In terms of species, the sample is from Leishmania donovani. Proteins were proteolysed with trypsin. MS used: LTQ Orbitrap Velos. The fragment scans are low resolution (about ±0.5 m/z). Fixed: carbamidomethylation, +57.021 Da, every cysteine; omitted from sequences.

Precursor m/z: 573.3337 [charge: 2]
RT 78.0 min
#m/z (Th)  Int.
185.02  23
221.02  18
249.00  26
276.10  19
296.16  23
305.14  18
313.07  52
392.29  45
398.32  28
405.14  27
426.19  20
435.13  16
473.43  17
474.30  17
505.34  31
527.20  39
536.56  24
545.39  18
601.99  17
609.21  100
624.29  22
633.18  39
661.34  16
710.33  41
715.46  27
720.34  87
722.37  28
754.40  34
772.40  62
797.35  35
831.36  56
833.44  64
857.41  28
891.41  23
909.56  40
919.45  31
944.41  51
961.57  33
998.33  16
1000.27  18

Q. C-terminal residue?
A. K = lysine.

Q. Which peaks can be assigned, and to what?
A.
y3+ +ASK: 305.14
y4+ +S: 392.29
y5+ +L: 505.34
y6+ +Q: 633.18
y7+ +S: 720.34
y8+ +L: 833.44
y9+ +Q: 961.57
b2+ +LA: 185.02
b3+ +Q: 313.07
b4+ +L: 426.19
b7+ +SQL: 754.40
b3-NH3+: 296.16
b6-NH3+: 624.29
a4+: 398.32

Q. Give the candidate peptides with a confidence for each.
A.
- LAQLSQLSASK, probability 99%

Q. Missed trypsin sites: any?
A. Missed sites: 0.

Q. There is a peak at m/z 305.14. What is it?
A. The signal at m/z 305.14 corresponds to y3+, namely the last 3 residues (ASK), charge 1+.

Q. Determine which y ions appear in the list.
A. y3, y4, y5, y6, y7, y8 and y9.